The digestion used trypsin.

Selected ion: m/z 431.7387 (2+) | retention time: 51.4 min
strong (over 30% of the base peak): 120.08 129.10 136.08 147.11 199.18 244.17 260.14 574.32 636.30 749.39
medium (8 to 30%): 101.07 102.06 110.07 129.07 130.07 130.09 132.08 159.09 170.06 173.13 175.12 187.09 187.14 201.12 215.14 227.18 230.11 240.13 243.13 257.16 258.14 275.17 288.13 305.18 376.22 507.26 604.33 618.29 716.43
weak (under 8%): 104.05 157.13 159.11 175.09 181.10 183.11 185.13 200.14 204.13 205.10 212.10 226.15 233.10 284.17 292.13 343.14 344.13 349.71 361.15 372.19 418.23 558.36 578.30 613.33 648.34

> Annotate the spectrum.
101.07 is imm. Q, 102.06 is imm. E, 104.05 is imm. M, 129.10 is y1-H2O, 130.09 is y1-NH3, 147.11 is y1, 199.18 is a2, 227.18 is b2, 257.16 is y2-H2O, 275.17 is y2, 343.14 is int(MTQ-H2O), 361.15 is int(MTQ), 376.22 is y3, 507.26 is y4, 618.29 is y5-H2O, 636.30 is y5, 749.39 is y6

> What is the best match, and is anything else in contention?
LLEMTQK
Confidence: confident

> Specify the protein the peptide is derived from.
Transport and Golgi organization protein 1 homolog (Mia3, Q8BI84), residues 1653 to 1659.

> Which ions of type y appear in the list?
y1, y2, y3, y4, y5 and y6.